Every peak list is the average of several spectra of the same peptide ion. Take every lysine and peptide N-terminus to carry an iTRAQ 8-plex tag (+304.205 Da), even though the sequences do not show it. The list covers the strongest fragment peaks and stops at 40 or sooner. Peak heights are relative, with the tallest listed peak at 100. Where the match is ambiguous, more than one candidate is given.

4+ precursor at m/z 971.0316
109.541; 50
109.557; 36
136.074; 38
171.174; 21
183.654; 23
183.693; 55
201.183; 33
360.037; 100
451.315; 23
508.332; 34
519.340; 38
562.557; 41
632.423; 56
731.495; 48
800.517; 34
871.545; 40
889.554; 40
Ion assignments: {"136.07": "Y immonium", "451.32": "y1", "508.33": "y2", "519.34": "b2", "632.42": "b3", "731.50": "b4", "800.52": "b5-H2O", "871.55": "b6-H2O", "889.55": "b6"}
ID: TLLVSAPGLGQYVSGAILFEETLYQSTTEGK (speculative, 35%) / TLLVSAPGLGQYISGAILFEETLYQSTTDGK (speculative, 25%)
Different peptides fit this precursor.

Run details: The analysed material came from Arabidopsis thaliana. Fragmentation used: HCD.